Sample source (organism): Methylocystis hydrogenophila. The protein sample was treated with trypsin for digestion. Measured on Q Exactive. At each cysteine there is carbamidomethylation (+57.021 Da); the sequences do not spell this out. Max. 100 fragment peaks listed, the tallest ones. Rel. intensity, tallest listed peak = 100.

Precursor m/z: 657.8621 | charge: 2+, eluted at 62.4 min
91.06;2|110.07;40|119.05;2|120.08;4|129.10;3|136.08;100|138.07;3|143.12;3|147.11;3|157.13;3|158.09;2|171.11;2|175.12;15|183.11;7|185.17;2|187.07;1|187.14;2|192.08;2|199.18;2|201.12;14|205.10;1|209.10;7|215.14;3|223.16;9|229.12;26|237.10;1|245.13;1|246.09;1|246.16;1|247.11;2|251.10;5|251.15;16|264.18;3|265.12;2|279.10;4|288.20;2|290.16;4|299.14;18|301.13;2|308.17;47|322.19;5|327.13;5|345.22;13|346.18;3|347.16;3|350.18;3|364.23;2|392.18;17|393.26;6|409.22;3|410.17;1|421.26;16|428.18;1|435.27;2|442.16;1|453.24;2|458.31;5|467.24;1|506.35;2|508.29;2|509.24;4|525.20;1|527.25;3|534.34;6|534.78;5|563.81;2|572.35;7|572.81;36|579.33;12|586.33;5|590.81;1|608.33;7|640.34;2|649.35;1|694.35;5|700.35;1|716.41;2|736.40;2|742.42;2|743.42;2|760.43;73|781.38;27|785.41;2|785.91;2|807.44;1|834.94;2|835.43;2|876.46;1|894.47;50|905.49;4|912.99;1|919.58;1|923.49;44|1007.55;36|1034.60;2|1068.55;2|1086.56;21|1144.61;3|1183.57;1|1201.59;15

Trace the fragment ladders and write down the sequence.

The neutral mass is 1313.710 Da for the 2+ precursor at m/z 657.8621.

y ladder, starting at 19.018 for water plus a proton, read from the C-terminus:
y1 175.12: +156.10 = R
y3 409.22: +234.10 = a mass that would fit A + Y, or F + S, or H + P
y4 508.29: +99.07 = V
y5 579.33: +71.04 = A
y6 694.35: +115.02 = D
y7 781.38: +87.03 = S
y8 894.47: +113.09 = L/I
y9 1007.55: +113.08 = L/I
y10 1144.61: +137.06 = H
Subtract the last y ion from the whole peptide (MH+): 170.11 = a mass that would fit A + V, or G + L/I

b series, reading in from the N-terminus, initial value a proton (1.007):
b2 171.11: +170.10 = a mass that would fit A + V, or G + L/I
b3 308.17: +137.06 = H
b4 421.26: +113.09 = L/I
b5 534.34: +113.08 = L/I
b7 736.40: +202.06 = a mass that would fit A + M, or D + S
b8 807.44: +71.04 = A

That gives [170.10 Da]HLLSDAV[234.10 Da]R; these steps do not settle the rest. Any L could be I.

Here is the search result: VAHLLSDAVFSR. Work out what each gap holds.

Gap 170.10 -> VA (170.106)
Gap 234.10 -> FS (234.100)
The whole peptide comes to 1313.709 Da, against 1313.710 measured.

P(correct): 99%
Interpreted peaks:
m/z 175.12: y1+
m/z 409.22: y3+
m/z 508.29: y4+
m/z 579.33: y5+
m/z 694.35: y6+
m/z 781.38: y7+
m/z 894.47: y8+
m/z 1007.55: y9+
m/z 1144.61: y10+
m/z 572.81: y10++
m/z 608.33: y11++
m/z 171.11: b2+
m/z 308.17: b3+
m/z 421.26: b4+
m/z 534.34: b5+
m/z 736.40: b7+
m/z 807.44: b8+
m/z 158.09: y1-NH3+
m/z 245.13: y2-NH3+
m/z 876.46: y8-H2O+
m/z 563.81: y10-H2O++
m/z 290.16: b3-H2O+
m/z 143.12: a2+
m/z 393.26: a4+
m/z 506.35: a5+
m/z 649.35: prec-NH3++
m/z 322.19: int(AHL)
m/z 364.23: int(HLL)
m/z 435.27: int(AHLL)
m/z 110.07: immonium H
m/z 120.08: immonium F
Another precursor seems to contribute: LDYYTSNIGLR, 2+, precursor 657.84. Ions: b2+ 229.12, y2+ 288.20, y3+ 345.22, b3+ 392.18, y4+ 458.31, y5+ 572.35, y7+ 760.43, y8+ 923.49, y9+ 1086.56, y10+ 1201.59